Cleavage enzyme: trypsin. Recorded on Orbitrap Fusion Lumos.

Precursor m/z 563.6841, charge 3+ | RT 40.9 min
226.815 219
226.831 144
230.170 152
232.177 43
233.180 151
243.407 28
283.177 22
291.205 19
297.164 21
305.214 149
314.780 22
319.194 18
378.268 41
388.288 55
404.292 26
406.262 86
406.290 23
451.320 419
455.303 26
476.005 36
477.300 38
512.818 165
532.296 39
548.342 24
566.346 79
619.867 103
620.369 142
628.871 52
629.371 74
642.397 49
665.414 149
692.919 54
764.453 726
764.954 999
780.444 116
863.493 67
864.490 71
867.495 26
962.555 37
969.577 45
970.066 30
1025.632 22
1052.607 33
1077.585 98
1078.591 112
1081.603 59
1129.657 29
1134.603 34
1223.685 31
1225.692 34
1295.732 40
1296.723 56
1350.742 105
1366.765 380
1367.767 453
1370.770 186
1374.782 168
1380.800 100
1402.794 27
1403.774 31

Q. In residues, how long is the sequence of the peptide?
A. A total of 7 residues.

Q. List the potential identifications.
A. [+304.2071]-TAK[+304.2071]DVDK[+304.2071]
Match probability: 0.99

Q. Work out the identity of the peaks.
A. 451.32 y1, 566.35 y2, 665.41 y3, 780.44 y4, 642.40 y6^2, 406.26 b1, 477.30 b2, 455.30 b3^2, 512.82 b4^2, 619.87 b6^2, 548.34 y2-H2O, 378.27 a1, 305.21 whole tag, 620.37 b6^2 M+1

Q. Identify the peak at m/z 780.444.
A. What appears at m/z 780.444 is y4, namely the last 4 residues (DVDK), charge 1+.

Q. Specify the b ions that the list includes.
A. b1, b2, b3, b4 and b6.

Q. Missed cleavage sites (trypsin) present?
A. The enzyme failed to cut after K3, giving a count of 1.